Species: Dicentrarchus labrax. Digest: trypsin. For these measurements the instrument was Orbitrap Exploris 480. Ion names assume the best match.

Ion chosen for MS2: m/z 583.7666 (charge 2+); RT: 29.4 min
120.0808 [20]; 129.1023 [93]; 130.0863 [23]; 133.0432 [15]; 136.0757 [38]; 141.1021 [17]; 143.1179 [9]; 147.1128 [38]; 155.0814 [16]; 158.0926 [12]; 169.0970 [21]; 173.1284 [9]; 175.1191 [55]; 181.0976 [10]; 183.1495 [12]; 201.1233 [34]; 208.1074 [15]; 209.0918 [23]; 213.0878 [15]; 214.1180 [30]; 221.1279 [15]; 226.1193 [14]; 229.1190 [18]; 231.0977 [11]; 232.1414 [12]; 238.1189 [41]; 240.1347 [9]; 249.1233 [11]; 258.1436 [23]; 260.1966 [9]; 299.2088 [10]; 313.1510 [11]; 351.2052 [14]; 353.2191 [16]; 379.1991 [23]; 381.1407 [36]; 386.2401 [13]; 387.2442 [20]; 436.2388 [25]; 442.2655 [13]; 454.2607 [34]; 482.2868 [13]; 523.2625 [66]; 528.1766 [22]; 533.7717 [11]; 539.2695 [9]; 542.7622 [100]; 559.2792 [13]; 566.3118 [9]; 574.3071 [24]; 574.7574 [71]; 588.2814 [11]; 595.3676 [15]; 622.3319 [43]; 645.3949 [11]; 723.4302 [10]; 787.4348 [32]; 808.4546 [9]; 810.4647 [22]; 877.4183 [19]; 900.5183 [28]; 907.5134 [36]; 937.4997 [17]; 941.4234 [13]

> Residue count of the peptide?
Length: 11 residues.

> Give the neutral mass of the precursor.
Subtract 1.00728 from the m/z and multiply the result by 2: 1165.519 Da.

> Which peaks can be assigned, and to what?
m/z 120.0808: Imm-F
m/z 158.0926: y1-17
m/z 175.1191: y1
m/z 208.1074: b2-18
m/z 209.0918: b2-17
m/z 226.1193: b2
m/z 232.1414: y2
m/z 313.1510: a3
m/z 381.1407: b4-17
m/z 523.2625: y5
m/z 528.1766: b5-17
m/z 574.7574: prec-18^2
m/z 622.3319: y6
m/z 877.4183: y9-64
m/z 941.4234: y9

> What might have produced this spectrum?
QPDGM(ox)VSGFGR, probability 0.99

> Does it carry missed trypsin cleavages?
No, none.